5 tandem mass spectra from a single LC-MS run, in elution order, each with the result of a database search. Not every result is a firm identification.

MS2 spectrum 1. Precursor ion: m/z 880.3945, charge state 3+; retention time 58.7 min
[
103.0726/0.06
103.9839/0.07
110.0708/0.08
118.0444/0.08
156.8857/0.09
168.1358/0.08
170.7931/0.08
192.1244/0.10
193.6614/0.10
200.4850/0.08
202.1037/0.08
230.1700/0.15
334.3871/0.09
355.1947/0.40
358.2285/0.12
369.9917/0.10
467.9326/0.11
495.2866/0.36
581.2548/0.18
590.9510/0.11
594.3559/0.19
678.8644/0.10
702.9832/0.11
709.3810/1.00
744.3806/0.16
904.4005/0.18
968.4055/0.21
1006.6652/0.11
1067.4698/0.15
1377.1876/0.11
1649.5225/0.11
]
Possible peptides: no reliable match

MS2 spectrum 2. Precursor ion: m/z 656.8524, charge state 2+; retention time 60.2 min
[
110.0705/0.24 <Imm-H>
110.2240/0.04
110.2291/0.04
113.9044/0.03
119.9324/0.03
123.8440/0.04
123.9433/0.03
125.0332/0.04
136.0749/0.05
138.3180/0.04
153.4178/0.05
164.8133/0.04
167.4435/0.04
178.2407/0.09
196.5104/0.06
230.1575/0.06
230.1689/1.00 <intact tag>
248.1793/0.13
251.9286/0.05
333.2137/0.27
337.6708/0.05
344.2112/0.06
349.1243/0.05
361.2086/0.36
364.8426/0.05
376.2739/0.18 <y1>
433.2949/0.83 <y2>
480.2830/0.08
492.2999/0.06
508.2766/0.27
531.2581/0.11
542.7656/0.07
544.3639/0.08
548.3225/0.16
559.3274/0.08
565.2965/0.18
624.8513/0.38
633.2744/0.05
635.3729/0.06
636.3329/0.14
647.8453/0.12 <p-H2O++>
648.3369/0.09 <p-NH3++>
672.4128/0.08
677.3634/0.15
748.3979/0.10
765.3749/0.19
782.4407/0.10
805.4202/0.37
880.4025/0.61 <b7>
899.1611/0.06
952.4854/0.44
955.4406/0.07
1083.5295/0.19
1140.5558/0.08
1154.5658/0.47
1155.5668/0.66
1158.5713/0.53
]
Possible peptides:
- [+42.0106]-DFQHRPGGK[+229.1629] (unlikely)

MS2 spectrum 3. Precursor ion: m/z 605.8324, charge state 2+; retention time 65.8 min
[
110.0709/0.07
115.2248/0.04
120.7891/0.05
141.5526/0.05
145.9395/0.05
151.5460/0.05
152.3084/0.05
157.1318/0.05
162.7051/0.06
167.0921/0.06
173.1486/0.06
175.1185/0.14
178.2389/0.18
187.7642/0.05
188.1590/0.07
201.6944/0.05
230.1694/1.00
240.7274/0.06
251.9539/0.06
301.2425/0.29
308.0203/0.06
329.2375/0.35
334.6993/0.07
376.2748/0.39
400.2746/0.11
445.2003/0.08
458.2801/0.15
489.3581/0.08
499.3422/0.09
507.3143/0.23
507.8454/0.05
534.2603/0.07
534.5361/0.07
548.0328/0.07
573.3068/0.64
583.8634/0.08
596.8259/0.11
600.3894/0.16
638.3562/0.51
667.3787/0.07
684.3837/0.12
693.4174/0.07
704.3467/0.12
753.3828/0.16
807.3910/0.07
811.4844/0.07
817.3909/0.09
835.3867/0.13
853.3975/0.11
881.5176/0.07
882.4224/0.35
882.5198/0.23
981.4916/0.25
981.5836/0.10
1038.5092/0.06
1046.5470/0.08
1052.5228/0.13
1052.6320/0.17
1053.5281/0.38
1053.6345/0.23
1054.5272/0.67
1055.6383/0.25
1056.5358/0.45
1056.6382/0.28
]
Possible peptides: no reliable match

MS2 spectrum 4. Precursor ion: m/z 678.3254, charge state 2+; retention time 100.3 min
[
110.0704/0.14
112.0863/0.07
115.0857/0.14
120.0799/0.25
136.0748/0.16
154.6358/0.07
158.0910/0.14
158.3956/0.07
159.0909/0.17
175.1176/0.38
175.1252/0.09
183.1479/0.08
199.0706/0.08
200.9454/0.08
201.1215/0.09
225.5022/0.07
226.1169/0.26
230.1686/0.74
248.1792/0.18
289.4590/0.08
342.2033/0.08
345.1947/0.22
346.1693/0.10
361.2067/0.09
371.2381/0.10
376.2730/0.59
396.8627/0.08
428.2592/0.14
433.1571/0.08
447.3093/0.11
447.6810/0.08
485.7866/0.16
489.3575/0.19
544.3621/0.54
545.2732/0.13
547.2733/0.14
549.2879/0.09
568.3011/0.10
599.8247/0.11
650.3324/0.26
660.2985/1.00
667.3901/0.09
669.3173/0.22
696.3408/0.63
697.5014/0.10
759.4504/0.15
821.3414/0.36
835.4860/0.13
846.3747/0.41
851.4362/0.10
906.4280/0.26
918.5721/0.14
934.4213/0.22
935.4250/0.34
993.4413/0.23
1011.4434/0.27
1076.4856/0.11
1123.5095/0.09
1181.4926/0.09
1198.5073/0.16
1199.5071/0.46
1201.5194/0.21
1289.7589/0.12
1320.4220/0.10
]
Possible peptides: unidentified

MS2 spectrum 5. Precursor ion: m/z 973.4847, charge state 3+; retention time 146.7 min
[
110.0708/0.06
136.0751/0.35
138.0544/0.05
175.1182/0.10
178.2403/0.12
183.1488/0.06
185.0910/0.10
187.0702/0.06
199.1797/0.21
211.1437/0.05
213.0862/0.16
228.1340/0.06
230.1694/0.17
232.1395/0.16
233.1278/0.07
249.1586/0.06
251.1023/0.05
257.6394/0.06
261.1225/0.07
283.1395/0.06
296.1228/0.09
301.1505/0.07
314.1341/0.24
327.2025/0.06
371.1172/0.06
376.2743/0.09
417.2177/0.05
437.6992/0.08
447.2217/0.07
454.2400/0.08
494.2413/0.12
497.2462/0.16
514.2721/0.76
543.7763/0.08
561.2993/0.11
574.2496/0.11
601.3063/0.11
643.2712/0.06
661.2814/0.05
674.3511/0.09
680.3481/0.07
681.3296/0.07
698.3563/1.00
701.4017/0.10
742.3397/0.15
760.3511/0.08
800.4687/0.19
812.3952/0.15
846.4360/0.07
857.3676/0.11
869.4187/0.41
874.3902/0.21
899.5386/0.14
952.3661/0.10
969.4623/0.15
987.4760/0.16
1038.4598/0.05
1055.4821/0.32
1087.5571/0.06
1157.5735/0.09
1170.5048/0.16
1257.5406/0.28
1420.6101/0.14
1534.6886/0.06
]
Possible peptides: no peptide assigned

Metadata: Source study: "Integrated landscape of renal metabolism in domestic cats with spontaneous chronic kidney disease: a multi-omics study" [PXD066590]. The specimen is from Felis catus. The sample: material: kidney cortex. Proteins were digested with trypsin. MS/MS acquired on Orbitrap Fusion Lumos.